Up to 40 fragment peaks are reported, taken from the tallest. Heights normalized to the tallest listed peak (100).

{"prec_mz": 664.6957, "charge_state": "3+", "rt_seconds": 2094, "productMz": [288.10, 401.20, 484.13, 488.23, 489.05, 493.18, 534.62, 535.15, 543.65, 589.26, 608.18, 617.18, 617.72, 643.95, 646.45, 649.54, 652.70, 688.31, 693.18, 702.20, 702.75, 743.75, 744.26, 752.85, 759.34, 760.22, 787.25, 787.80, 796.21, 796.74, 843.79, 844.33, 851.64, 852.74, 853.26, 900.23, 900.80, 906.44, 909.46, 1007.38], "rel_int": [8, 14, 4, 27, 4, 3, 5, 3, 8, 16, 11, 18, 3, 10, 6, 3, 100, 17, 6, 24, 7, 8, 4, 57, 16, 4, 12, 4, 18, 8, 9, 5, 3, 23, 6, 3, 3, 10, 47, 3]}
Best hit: RQEPSQGTTTFAVTSILR - high
Modifications: none
Calculated mass: 1991.0436 Da
Precursor mass error: +10.9 ppm
Matched intensity: 88%
Bond coverage: 9 of 17
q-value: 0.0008
Protein match: Immunoglobulin heavy constant alpha 1 (IGHA1, P01876)
Position in protein: 282-299
Taxon: Homo sapiens
Specificity: one end was not made by the enzyme
Order not shown by the fragments: R1-T9
Peak labels:
* 652.70 = b12^2
* 752.85 = b14^2
* 909.46 = b17^2
* 488.23 = y4
* 702.20 = b13^2
* 852.74 = b16^2
* 617.18 = b11^2
* 796.21 = b15^2
* 688.31 = y6
* 589.26 = y5
* 759.34 = y7
* 401.20 = y3
* 787.25 = b15-18^2
* 608.18 = b11-18^2
* 906.44 = y8
* 643.95 = b12-18^2
* 843.79 = b16-18^2
* 743.75 = b14-18^2
* 543.65 = b10^2
* 288.10 = y2
* 534.62 = b10-18^2
* 484.13 = b9-18^2
* 760.22 = y7 13C
* 489.05 = y4 13C
* 1007.38 = y9

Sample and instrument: The sample was taken from Homo sapiens. Digested with trypsin. Instrument for these spectra: LTQ Orbitrap Velos. Low-resolution MS/MS; allow 0.5 m/z on fragment masses.